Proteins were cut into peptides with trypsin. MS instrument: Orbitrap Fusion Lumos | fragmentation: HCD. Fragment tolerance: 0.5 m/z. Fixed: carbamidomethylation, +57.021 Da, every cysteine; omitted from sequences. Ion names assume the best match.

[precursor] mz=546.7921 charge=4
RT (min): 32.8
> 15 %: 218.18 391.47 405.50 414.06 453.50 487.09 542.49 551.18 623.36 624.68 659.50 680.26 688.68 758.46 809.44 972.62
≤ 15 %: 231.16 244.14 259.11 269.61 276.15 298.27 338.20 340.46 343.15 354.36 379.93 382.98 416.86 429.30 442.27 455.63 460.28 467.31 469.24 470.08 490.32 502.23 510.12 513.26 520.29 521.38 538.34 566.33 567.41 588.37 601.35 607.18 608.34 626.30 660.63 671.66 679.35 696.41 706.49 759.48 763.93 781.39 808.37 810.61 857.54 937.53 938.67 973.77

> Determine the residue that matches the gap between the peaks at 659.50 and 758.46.
A difference of 98.96 is observed; it matches valine (V), residue mass 99.07.

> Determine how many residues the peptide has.
19 amino acid residues.

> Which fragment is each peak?
218.18 is y2; 460.28 is y4; 588.37 is y5; 659.50 is y6; 758.46 is y7; 857.54 is y8; 429.30 is y8(2+); 972.62 is y9; 487.09 is y9(2+); 551.18 is y10(2+); 624.68 is y11(2+); 416.86 is y11(3+); 688.68 is y12(2+); 338.20 is b3; 467.31 is b4; 566.33 is b5; 623.36 is b6; 809.44 is b7; 405.50 is b7(2+); 937.53 is b8; 469.24 is b8(2+); 607.18 is b10(2+); 680.26 is b18(3+); 442.27 is y4-H2O; 538.34 is a5; 542.49 is precursor-H2O(4+); 567.41 is b5+i; 660.63 is y6+i; 759.48 is y7+i; 810.61 is b7+i; 938.67 is b8+i; 973.77 is y9+i

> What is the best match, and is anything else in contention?
LSHEVGWQFQDVVAKLEAK (near certain)

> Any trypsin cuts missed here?
It contains 1, located after K15.

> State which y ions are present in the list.
y2, y4, y5, y6, y7, y8, y9, y10, y11 and y12.

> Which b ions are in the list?
b3, b4, b5, b6, b7, b8, b10 and b18.